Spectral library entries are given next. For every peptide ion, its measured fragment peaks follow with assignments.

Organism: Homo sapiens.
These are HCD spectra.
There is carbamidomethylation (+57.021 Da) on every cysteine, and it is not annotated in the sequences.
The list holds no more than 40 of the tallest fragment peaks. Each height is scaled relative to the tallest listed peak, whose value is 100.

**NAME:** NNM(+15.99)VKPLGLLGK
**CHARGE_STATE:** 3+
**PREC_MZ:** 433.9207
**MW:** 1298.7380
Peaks
110.071,14
120.081,12
129.103,97 (y1-18)
130.086,12 (y1-17)
147.113,24 (y1)
175.119,12
183.150,14
186.124,17 (y2-18)
195.040,13
204.135,64 (y2)
208.953,10
210.951,12
212.067,19 (b2-17)
229.094,12 (b2)
268.166,12 (internal-PLG)
272.070,10
278.078,12
317.219,59 (y3)
349.235,20 (y7^2+)
352.217,12
353.255,10
363.557,11
376.130,17 (b3)
381.251,15 (internal-PLGL)
395.564,11
395.899,13
401.237,26
413.283,13 (y8^2+)
430.305,11 (y4)
474.281,15
485.310,14
487.325,74 (y5)
494.333,14 (internal-PLGLL)
536.333,16 (y10^2+)
566.349,22
566.849,24
598.350,26
598.849,40
600.407,21 (y6)
697.463,100 (y7)
Estimated confidence: very strong

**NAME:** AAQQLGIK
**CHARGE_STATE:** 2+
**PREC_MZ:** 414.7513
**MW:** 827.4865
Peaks
115.087,92 (a2)
129.052,9
129.102,25 (y1-18)
130.086,17 (y1-17)
136.076,7
143.082,65 (b2)
147.113,38 (y1)
175.120,8
183.077,9
200.103,19 (internal-AQ)
229.155,29
239.114,7
240.098,17
257.125,11 (internal-QQ)
260.197,11 (y2)
271.140,8 (b3)
306.702,11
317.219,55 (y3)
334.709,50
343.714,12 (y6^2+)
353.182,18
362.210,8
370.718,12 (y7-17^2+)
376.194,6
379.232,9 (y7^2+)
409.218,7
410.203,30
427.231,7 (internal-QQLG)
430.303,44 (y4)
522.305,7
540.358,16
541.336,32 (y5-17)
558.362,58 (y5)
651.383,6
652.369,7
668.408,25
669.394,100 (y6-17)
686.420,94 (y6)
740.428,6 (y7-17)
757.458,38 (y7)
Estimated confidence: very strong

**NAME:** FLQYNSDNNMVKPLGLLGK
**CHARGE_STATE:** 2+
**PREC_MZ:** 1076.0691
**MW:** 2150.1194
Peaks
120.081,17 (immonium F)
129.102,16 (y1-18)
138.055,16
147.113,7 (y1)
204.135,24 (y2)
233.165,17 (a2)
242.150,6 (internal-LQ)
261.160,18 (b2)
268.166,6 (internal-PLG)
317.219,16 (y3)
381.251,8 (internal-PLGL)
389.218,26 (b3)
487.326,24 (y5)
494.335,5 (internal-PLGLL)
509.345,15
517.276,7
552.282,6 (b4)
622.433,17
697.461,100 (y7)
743.410,6 (y14^2+)
825.560,44 (y8)
826.552,6
881.965,18 (y16^2+)
924.634,7 (y9)
928.960,7
937.477,18 (y17-17^2+)
945.983,6 (y17^2+)
946.500,6
961.489,8
1055.668,7 (y10)
1066.547,14
1067.554,23 (p-17^2+)
1260.642,28
1283.757,15 (y12)
1403.669,6
1446.720,17
1485.816,15 (y14)
1486.856,6
1599.847,19 (y15)
1762.958,6
Estimated confidence: very strong